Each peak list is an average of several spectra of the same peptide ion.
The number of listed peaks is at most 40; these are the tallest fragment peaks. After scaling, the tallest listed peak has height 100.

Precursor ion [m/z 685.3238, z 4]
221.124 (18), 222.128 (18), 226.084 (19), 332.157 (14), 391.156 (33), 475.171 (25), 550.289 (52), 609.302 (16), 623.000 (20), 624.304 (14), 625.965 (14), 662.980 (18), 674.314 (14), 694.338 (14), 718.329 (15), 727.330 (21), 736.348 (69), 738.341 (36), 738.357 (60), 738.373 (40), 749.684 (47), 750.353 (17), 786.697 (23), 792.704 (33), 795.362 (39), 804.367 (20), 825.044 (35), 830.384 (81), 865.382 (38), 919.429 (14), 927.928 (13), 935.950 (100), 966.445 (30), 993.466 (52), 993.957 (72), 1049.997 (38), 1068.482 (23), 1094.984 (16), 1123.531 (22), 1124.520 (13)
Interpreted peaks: {"y16 2+": 935.950, "y17 2+ M+1": 993.957, "y6": 736.348, "y17 2+": 993.466, "y4": 550.289, "y13 2+": 795.362, "y7": 865.382, "y18 2+": 1049.997, "y8": 966.445, "b4-H2O": 475.171, "y19 2+": 1123.531, "a2": 221.124, "b19 2+": 1094.984, "y6-H2O": 718.329, "b12 2+": 694.338, "y16 3+": 624.304}
Ranked matches:
#1 TFN(deam)EFLDPLAHTHFTTEGEVEFR, 90%
Modified residues: deamidation on N3
Chemical formula: C125H176N30O40
Bond coverage: 10 of 22

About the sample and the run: Material from Zea mays was analysed. The technique used to fragment the peptides was CID.